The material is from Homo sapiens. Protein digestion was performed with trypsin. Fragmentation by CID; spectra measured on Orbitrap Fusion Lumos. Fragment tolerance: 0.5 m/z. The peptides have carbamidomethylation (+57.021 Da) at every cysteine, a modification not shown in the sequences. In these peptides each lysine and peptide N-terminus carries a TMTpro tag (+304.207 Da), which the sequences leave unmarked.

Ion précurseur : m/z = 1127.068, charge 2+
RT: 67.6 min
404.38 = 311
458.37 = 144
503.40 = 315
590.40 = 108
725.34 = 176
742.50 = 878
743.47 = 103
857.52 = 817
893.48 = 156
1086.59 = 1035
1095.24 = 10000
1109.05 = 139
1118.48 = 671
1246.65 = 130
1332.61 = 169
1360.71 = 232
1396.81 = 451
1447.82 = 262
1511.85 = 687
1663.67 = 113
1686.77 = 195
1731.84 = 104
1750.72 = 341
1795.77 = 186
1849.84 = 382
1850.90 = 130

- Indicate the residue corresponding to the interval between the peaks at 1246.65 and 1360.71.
  A residue mass of 114.04, that of asparagine (N), matches the observed gap of 114.06.

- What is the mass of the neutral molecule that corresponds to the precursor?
  (m/z − 1.00728) × 2 = 2252.121 Da.

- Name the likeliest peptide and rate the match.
  VVSGM(ox)VNCNDDQGVLLGR
Posterior probability: 99%
Not ruled out: none found

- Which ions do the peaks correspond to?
  y4: 458.37
y7: 742.50
y8: 857.52
y10: 1086.59
y11: 1246.65
y12: 1360.71
y16: 1750.72
y17: 1849.84
b1: 404.38
b2: 503.40
b3: 590.40
b10: 1396.81
b11: 1511.85
b14: 1795.77
y7 iso1: 743.47
y17 iso1: 1850.90

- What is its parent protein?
  Protein-glutamine gamma-glutamyltransferase 2 (TGM2, P21980), residues 223 to 240.

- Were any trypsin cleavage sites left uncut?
  None were missed.

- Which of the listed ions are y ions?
  y4, y7, y8, y10, y11, y12, y16 and y17.

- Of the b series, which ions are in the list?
  b1, b2, b3, b10, b11 and b14.